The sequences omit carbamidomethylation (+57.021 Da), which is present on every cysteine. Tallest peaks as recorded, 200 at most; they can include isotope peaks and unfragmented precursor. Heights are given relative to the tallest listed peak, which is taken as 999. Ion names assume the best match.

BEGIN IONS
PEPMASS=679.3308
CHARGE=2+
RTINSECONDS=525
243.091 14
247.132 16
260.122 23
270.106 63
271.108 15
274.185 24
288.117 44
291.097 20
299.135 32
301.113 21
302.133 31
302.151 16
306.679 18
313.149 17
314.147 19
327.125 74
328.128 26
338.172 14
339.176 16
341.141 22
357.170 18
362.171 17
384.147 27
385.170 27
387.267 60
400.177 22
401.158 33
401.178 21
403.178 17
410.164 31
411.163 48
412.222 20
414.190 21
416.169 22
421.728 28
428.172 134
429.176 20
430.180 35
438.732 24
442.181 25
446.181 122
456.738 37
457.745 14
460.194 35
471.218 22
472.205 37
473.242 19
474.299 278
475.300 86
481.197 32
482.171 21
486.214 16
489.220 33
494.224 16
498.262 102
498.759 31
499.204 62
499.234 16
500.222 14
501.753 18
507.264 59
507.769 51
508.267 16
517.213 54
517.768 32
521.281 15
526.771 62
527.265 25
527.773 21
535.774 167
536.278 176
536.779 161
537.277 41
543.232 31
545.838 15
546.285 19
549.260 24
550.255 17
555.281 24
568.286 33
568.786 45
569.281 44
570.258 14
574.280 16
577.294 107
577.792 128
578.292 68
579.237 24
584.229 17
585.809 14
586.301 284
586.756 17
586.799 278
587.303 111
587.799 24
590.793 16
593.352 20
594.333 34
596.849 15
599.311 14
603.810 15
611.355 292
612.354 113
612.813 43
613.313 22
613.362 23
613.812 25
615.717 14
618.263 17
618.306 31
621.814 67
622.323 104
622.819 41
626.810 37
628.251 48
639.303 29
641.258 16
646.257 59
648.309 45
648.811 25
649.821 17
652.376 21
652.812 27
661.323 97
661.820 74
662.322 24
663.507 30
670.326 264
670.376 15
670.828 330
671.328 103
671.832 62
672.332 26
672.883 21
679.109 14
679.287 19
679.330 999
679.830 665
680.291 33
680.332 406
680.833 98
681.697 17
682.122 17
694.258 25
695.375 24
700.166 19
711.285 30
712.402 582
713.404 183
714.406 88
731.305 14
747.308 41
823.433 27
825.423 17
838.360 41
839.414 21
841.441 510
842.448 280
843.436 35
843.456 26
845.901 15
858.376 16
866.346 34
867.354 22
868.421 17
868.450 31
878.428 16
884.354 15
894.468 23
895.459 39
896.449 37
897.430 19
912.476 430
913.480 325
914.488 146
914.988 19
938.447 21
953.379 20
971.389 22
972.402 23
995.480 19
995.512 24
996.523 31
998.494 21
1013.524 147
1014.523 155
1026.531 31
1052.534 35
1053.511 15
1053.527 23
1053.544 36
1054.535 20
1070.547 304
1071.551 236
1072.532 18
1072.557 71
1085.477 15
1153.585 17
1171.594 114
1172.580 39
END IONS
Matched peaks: 274.185 is y(2)+, 387.267 is y(3)+, 474.299 is y(4)+, 611.355 is y(5)+, 712.402 is y(6)+, 841.441 is y(7)+, 912.476 is y(8)+, 456.738 is y(8)++, 1013.524 is y(9)+, 507.264 is y(9)++, 1070.547 is y(10)+, 535.774 is y(10)++, 1171.594 is y(11)+, 586.301 is y(11)++, 621.814 is y(12)++, 288.117 is b(3)+, 446.181 is b(5)+, 517.213 is b(6)+, 646.257 is b(7)+, 747.308 is b(8)+, 884.354 is b(9)+, 971.389 is b(10)+, 593.352 is y(5)-H2O+, 594.333 is y(5)-NH3+, 695.375 is y(6)-NH3+, 823.433 is y(7)-H2O+, 412.222 is y(7)-H2O++, 894.468 is y(8)-H2O+, 895.459 is y(8)-NH3+, 995.512 is y(9)-H2O+, 498.262 is y(9)-H2O++, 1052.534 is y(10)-H2O+, 1053.511 is y(10)-NH3+, 526.771 is y(10)-H2O++, 527.265 is y(10)-NH3++, 1153.585 is y(11)-H2O+, 577.294 is y(11)-H2O++, 577.792 is y(11)-NH3++, 612.813 is y(12)-H2O++, 270.106 is b(3)-H2O+, 327.125 is b(4)-H2O+, 428.172 is b(5)-H2O+, 499.204 is b(6)-H2O+, 628.251 is b(7)-H2O+, 866.346 is b(9)-H2O+, 953.379 is b(10)-H2O+, 260.122 is a(3)+, 618.263 is a(7)+, 670.326 is parent-H2O++, 670.828 is parent-NH3++, 679.330 is parent++, 302.133 is internal TAE, 403.178 is internal TAET, 271.108 is b(3)-H2O+ M+1, 328.128 is b(4)-H2O+ M+1, 429.176 is b(5)-H2O+ M+1, 475.300 is y(4)+ M+1, 498.759 is y(9)-H2O++ M+1, 507.769 is y(9)++ M+1, 508.267 is y(9)++ M+2, 536.278 is y(10)++ M+1, 536.779 is y(10)++ M+2, 537.277 is y(10)++ M+3, 578.292 is y(11)-NH3++ M+1, 586.799 is y(11)++ M+1, 587.303 is y(11)++ M+2, 587.799 is y(11)++ M+3, 612.354 is y(5)+ M+1, 613.313 is y(12)-H2O++ M+1, 613.362 is y(5)+ M+2, 613.812 is y(12)-H2O++ M+2, 671.328 is parent-NH3++ M+1, 671.832 is parent-NH3++ M+2, 672.332 is parent-NH3++ M+3, 679.830 is parent++ M+1, 680.332 is parent++ M+2, 680.833 is parent++ M+3, 713.404 is y(6)+ M+1, 714.406 is y(6)+ M+2, 842.448 is y(7)+ M+1, 843.456 is y(7)+ M+2, 867.354 is b(9)-H2O+ M+1, 913.480 is y(8)+ M+1, 914.488 is y(8)+ M+2, 1014.523 is y(9)+ M+1, 1053.544 is y(10)-H2O+ M+1, 1071.551 is y(10)+ M+1, 1072.557 is y(10)+ M+2
Possible peptides:
- DATGTAETHSLVR (confident)
Modified residues: none | Explained intensity: 79% | Precursor neutral mass: 1356.647 Da

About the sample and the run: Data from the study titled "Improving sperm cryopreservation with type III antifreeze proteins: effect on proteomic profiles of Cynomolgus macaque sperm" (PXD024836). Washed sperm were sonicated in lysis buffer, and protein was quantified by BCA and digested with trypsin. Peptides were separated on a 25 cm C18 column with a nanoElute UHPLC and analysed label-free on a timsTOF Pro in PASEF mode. Proteins were cut into peptides with trypsin. The spectra were recorded on timsTOF Pro.